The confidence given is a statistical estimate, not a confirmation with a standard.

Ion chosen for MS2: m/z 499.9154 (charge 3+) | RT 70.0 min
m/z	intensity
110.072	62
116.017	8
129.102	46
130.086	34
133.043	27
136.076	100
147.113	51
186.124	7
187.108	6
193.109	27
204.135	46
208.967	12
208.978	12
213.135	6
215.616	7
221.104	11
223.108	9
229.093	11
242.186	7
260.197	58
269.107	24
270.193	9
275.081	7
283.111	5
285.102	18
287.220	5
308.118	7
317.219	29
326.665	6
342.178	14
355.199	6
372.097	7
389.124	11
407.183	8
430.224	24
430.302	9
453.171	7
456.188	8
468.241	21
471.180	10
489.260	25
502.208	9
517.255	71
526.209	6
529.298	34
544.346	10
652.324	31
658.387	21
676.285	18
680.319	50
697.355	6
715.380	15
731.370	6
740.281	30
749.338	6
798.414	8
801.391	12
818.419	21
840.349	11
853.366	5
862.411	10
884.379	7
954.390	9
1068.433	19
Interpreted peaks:
| m/z | ion |
|---|---|
| 147.11 | y1 |
| 204.14 | y2 |
| 317.22 | y3 |
| 430.30 | y4 |
| 544.35 | y5 |
| 658.39 | y6 |
| 818.42 | y7 |
| 270.19 | b2 |
| 430.22 | b3 |
| 215.62 | b3++ |
| 517.26 | b4 |
| 680.32 | b5 |
| 840.35 | b6 |
| 954.39 | b7 |
| 1068.43 | b8 |
| 129.10 | y1-H2O |
| 130.09 | y1-NH3 |
| 186.12 | y2-H2O |
| 187.11 | y2-NH3 |
| 801.39 | y7-NH3 |
| 526.21 | b8-NH3++ |
| 489.26 | a4 |
| 652.32 | a5 |
| 229.09 | int. NN |
| 275.08 | int. C(+57.02)N |
| 342.18 | int. NNI |
| 389.12 | int. C(+57.02)NN |
| 502.21 | int. C(+57.02)NNI |
| 133.04 | immonium C(cam) |
| 136.08 | immonium Y |
Leading candidate: RIC(+57.02)SYC(+57.02)NNILGK
Certainty: 0.99
Monoisotopic mass: 1496.7228 Da | Error: +1.0 ppm | Intensity explained: 60% | From protein: LIM domain only protein 7 (LMO7, Q8WWI1) | Location: 1612-1623 | Order not fixed by the main ion series: R1-I2

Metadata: Species sampled: Homo sapiens. Recorded for this sample: material: stimulated saliva; extract: LysC and trypsin digest; method: nano-LC C18 reversed phase, Q Exactive HF, top12 DDA HCD. Protein cleavage by trypsin. Fragmented by HCD.